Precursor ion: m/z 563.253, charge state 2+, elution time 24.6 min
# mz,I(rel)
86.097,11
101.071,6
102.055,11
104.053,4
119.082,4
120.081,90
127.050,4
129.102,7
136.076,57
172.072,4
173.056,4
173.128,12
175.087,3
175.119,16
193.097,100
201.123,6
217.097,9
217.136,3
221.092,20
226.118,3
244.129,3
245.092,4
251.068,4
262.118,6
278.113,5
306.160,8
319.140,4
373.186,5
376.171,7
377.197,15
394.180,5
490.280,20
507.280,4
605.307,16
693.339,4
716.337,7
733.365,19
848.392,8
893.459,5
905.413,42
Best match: GYGDQDLAMR
Chance of being right: 0.99
Modified residues: none | Molecular formula: C46H72N14O17S | Calculated mass: 1124.4921 Da | Matched intensity: 64% | Backbone bonds with an ion: 8 of 9 | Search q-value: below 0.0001 | Source protein: Soluble lytic murein transglycosylase SdpA (sdpA, A0A0H3C7P1) | Taxon: Caulobacter vibrioides | Order taken from the database: G1-Y2
Peak annotations:
86.097: immonium L/I
101.071: immonium Q
104.053: immonium M
136.076: immonium Y
173.056: internal GD
175.119: y1
193.097: a2
221.092: b2
278.113: b3
306.160: y2
377.197: y3
490.280: y4
605.307: y5
716.337: y6-17
733.365: y6
848.392: y7
905.413: y8

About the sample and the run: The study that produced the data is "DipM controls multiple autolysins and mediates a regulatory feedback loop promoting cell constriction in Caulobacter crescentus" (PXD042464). The sample originates from Caulobacter vibrioides. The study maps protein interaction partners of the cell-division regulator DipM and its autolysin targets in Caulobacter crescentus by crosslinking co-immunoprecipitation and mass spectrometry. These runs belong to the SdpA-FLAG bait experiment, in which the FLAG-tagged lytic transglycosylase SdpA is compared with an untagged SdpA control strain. The proteins were cleaved with trypsin. Measured on Q Exactive Plus (HCD).